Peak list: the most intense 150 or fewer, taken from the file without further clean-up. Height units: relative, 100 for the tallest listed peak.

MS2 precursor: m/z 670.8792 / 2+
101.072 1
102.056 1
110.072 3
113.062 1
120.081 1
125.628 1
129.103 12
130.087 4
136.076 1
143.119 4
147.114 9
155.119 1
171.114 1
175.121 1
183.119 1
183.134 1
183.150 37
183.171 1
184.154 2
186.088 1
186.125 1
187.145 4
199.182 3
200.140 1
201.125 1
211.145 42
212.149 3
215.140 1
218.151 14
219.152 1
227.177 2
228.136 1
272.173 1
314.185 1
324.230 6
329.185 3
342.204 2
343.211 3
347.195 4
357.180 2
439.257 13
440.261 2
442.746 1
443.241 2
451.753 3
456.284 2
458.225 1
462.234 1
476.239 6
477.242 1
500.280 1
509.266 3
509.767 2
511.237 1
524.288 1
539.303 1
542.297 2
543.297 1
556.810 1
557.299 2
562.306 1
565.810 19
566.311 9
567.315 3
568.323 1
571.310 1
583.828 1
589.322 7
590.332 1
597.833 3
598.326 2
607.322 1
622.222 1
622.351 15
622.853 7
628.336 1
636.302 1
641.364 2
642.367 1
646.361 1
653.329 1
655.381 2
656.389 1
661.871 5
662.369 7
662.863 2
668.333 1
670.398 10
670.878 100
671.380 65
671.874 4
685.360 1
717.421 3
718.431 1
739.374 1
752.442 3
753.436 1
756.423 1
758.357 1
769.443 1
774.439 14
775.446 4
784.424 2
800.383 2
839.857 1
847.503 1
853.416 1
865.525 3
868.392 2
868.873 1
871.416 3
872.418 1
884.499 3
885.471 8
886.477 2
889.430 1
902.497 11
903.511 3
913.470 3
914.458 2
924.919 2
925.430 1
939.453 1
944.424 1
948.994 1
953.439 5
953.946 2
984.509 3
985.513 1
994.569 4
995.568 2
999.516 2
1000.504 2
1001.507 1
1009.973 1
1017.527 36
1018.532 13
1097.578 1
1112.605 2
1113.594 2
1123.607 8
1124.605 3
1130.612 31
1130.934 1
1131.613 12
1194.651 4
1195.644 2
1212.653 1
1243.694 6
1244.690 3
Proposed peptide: PLIDQGKIEEAK - near certain
Mods: none
Cleavages seen: 11 of 11
Protein match: YfdX protein (C3Y92_06060, A0A4P6HNT1)
Residues: 176-187
Precursor neutral mass: 1339.744 Da
Peak annotations: 147.114 (y1), 218.151 (y2), 347.195 (y3), 476.239 (y4), 589.322 (y5), 717.421 (y6), 774.439 (y7), 902.497 (y8), 451.753 (y8 2+), 1017.527 (y9), 509.266 (y9 2+), 1130.612 (y10), 565.810 (y10 2+), 1243.694 (y11), 622.351 (y11 2+), 211.145 (b2), 324.230 (b3), 439.257 (b4), 752.442 (b7), 865.525 (b8), 994.569 (b9), 1123.607 (b10), 562.306 (b10 2+), 1194.651 (b11), 129.103 (y1-H2O), 130.087 (y1-NH3), 200.140 (y2-H2O), 201.125 (y2-NH3), 329.185 (y3-H2O), 458.225 (y4-H2O), 571.310 (y5-H2O), 756.423 (y7-H2O), 885.471 (y8-NH3), 442.746 (y8-H2O 2+), 443.241 (y8-NH3 2+), 999.516 (y9-H2O), 1000.504 (y9-NH3), 1112.605 (y10-H2O), 1113.594 (y10-NH3), 556.810 (y10-H2O 2+), 557.299 (y10-NH3 2+), 847.503 (b8-H2O), 183.150 (a2), 661.871 (prec-H2O 2+), 662.369 (prec-NH3 2+), 670.878 (prec 2+), 186.088 (internal-QG), 186.125 (internal-GK), 199.182 (internal-LI-CO), 227.177 (internal-LI), 314.185 (internal-QGK), 342.204 (internal-LID), 357.180 (internal-IDQ), 101.072 (immonium Q), 102.056 (immonium E), 184.154 (a2 13C), 212.149 (b2 13C), 219.152 (y2 13C), 440.261 (b4 13C), 477.242 (y4 13C), 509.767 (y9 2+ 13C), 566.311 (y10 2+ 13C), 622.853 (y11 2+ 13C), 671.380 (prec 2+ 13C), 775.446 (y7 13C), 886.477 (y8-NH3 13C), 995.568 (b9 13C), 1001.507 (y9-NH3 13C), 1018.532 (y9 13C), 1124.605 (b10 13C), 1131.613 (y10 13C), 1195.644 (b11 13C), 1244.690 (y11 13C)

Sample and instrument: Conditions of this sample: material: cells; genotype: wild type; treatment: electron donor: methanol; dose: 20 mM; medium: sulfate basal medium with cobalt and vitamin B12; time: mid-exponential phase. Protein digestion was performed with trypsin. The instrument in this experiment was Orbitrap Exploris 480; ions were fragmented by HCD.